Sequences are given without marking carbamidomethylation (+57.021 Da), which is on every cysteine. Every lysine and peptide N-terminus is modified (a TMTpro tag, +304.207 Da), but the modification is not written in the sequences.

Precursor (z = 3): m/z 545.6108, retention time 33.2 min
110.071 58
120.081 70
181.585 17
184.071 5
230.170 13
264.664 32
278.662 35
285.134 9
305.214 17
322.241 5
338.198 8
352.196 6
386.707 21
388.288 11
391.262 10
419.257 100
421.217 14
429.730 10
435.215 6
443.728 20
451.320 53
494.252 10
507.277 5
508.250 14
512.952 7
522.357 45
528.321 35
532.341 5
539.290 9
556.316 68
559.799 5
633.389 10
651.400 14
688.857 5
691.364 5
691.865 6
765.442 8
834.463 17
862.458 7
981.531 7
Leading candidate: NHFS[Phospho]NEAK
Probability: 0.99
Modified residues: phosphorylation on S4
Molecular formula: C56[13C]14H110N15[15N]4O23P
Calculated mass: 1633.8111 Da
Precursor error: -0.3 ppm
Share of listed intensity explained: 80%
Bond coverage: 7 of 7
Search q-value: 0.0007
Protein's organism: Plasmodium falciparum
Neutral mass: 1633.811 Da
Interpreted peaks:
m/z 110.07: imm H
m/z 120.08: imm F
m/z 278.66: b2^2+
m/z 285.13: HF internal
m/z 305.21: whole tag
m/z 352.20: b3^2+
m/z 386.71: b4-H3PO4^2+
m/z 391.26: a1
m/z 419.26: b1
m/z 443.73: b5-H3PO4^2+
m/z 451.32: y1
m/z 508.25: b6-H3PO4^2+
m/z 512.95: prec-H3PO4^3+
m/z 522.36: y2
m/z 528.32: a2
m/z 539.29: b2-NH3
m/z 556.32: b2
m/z 559.80: y7-H3PO4^2+
m/z 633.39: y3-H2O
m/z 651.40: y3
m/z 765.44: y4
m/z 834.46: y5-H3PO4
m/z 981.53: y6-H3PO4

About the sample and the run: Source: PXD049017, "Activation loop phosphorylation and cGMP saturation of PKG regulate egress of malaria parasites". The sample was prepared from Plasmodium falciparum 3D7. Sample details: strain: 3D7; material: schizonts; treatment: compound 2 for 2 h then washout for 15 min; extract: phosphopeptides (SMOAC TiO2 and Fe-NTA), high pH reversed-phase fraction; tmt mix: PKG-GFP control, pkg T695A and pkg T695E lines (rapamycin treated), 3 biological x 2 technical replicates; fraction: 4. Cleavage enzyme: trypsin. Recorded with HCD fragmentation (instrument: Orbitrap Eclipse).